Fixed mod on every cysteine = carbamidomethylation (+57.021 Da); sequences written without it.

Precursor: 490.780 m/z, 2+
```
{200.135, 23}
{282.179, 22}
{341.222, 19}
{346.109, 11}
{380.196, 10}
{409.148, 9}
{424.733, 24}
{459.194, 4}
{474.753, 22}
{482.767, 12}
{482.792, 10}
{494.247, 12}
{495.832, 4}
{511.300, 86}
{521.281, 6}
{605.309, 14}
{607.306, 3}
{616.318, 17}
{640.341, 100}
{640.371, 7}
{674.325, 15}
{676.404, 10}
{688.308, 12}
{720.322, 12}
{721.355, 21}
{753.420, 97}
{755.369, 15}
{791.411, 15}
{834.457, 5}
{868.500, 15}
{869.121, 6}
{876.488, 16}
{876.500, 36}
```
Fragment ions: y4 at 511.300, y5 at 640.341, y6 at 753.420, b3 at 341.222, b6 at 721.355, b7 at 834.457, a2 at 200.135, IEH internal at 380.196
Proposed sequence: NLIEHNLK, probability 99%
Chemical formula: C43H73N13O13; Share of listed intensity explained: 52%; Neutral mass: 979.545 Da; Stretches of unproven order: N1-L2, H5-N6

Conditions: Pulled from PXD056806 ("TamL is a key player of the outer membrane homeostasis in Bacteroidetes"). Organism(s): Flavobacterium johnsoniae. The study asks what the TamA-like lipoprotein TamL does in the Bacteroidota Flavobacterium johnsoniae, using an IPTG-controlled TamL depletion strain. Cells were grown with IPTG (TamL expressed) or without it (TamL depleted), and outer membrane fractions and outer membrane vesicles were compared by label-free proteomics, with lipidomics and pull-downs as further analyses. Protease used: trypsin. The instrument used was timsTOF Pro.